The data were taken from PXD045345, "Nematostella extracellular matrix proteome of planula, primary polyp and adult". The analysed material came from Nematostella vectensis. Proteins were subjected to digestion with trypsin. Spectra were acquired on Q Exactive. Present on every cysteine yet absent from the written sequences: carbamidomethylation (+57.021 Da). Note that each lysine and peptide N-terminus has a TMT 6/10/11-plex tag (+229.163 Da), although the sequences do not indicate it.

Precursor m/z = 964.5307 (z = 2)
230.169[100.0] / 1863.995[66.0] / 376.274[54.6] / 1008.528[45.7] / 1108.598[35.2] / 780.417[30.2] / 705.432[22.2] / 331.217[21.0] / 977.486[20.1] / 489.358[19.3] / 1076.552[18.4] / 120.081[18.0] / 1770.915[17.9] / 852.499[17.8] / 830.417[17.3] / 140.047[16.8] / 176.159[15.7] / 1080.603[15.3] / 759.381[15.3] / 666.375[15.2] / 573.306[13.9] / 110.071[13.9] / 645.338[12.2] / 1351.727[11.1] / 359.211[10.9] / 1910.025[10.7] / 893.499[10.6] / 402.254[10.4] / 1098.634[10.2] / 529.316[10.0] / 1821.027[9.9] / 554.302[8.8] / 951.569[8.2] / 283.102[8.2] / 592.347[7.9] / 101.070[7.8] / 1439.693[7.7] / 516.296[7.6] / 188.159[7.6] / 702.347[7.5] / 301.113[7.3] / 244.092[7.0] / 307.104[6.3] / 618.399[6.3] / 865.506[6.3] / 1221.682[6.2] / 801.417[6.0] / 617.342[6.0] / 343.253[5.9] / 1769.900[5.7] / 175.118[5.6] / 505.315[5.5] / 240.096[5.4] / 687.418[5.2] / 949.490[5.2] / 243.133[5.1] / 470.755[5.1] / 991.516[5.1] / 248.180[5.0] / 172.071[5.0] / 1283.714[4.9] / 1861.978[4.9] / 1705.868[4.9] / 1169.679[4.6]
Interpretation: TANENAFVFSEIK
Confidence in the match: almost certain, 99%
Modifications: only the fixed ones
Mass error: +0.6 ppm
Matched intensity: 45%
Bonds covered: 12 of 12
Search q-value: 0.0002
From protein: Macrophage mannose receptor 1-like (NEMVEDRAFT_v1g238062, A7RGE1)
Species: Nematostella vectensis
Neutral mass: 1927.047 Da
Residues the ladder does not order: none
Fragment matches: {"120.081": "imm(F)", "230.169": "whole tag", "331.217": "b1", "376.274": "y1", "402.254": "b2", "489.358": "y2", "516.296": "b3", "617.342": "a4", "618.399": "y3", "645.338": "b4", "687.418": "y4-H2O", "705.432": "y4", "759.381": "b5", "830.417": "b6", "852.499": "y5", "949.490": "a7", "951.569": "y6", "977.486": "b7", "1076.552": "b8", "1098.634": "y7", "1169.679": "y8", "1283.714": "y9", "1439.693": "b11"}